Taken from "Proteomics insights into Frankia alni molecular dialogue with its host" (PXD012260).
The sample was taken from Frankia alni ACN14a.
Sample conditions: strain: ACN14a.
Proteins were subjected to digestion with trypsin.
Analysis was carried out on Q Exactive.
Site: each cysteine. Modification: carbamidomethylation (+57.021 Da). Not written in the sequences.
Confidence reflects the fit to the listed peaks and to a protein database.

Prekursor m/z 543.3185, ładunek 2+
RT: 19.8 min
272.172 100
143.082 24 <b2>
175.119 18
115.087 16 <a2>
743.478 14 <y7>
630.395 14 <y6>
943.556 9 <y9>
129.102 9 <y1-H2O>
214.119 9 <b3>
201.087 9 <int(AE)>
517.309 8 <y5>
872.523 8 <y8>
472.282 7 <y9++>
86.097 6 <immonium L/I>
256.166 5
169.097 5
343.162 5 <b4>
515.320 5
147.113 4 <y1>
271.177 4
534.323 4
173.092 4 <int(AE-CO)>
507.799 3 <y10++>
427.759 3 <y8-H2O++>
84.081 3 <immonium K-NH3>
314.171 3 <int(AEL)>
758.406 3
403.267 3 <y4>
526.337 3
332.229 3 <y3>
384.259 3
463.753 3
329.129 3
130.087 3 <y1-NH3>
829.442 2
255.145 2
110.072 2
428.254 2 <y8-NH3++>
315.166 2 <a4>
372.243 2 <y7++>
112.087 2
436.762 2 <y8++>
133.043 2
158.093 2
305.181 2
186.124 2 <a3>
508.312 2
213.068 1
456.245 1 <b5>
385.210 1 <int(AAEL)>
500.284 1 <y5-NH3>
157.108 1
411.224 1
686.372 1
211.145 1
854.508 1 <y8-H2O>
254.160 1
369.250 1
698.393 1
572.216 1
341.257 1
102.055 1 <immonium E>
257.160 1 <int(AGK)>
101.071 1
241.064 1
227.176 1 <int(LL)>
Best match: AAAELLNAGKK
Assignment confidence: 0.99
PTMs: none; Calculated mass: 1084.6241 Da; Cleavages seen: 9 of 10; Protein's organism: Frankia alni; Order taken from the database: G9-K10